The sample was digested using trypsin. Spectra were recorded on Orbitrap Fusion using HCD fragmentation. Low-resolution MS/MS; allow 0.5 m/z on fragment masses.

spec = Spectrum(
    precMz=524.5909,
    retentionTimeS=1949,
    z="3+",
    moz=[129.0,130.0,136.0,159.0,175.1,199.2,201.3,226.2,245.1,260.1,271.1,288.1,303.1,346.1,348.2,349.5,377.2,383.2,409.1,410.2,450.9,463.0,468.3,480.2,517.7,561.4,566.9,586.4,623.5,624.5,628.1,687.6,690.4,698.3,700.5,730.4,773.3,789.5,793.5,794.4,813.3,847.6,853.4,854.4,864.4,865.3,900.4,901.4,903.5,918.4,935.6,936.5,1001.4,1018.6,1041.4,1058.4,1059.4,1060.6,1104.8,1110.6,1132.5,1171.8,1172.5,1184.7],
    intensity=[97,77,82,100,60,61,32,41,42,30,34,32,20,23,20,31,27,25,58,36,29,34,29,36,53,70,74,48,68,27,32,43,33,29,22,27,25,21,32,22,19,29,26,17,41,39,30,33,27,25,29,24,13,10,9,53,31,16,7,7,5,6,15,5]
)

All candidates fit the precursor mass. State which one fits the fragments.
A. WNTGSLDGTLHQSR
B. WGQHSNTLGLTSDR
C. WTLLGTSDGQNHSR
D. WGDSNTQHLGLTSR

The answer is WTLLGTSDGQNHSR, option C.

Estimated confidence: very strong, 99%
Fragment matches: 159.0: imm(W) | 175.1: y1 | 1058.4: y10 | 586.4: y11 2+ | 288.1: b2 | 260.1: a2 | 900.4: y8 | 450.9: y8 2+ | 698.3: y6 | 383.2: b3-H2O | 813.3: y7 | 1001.4: y9 | 1041.4: y10-NH3 or b10-H2O | 1171.8: y11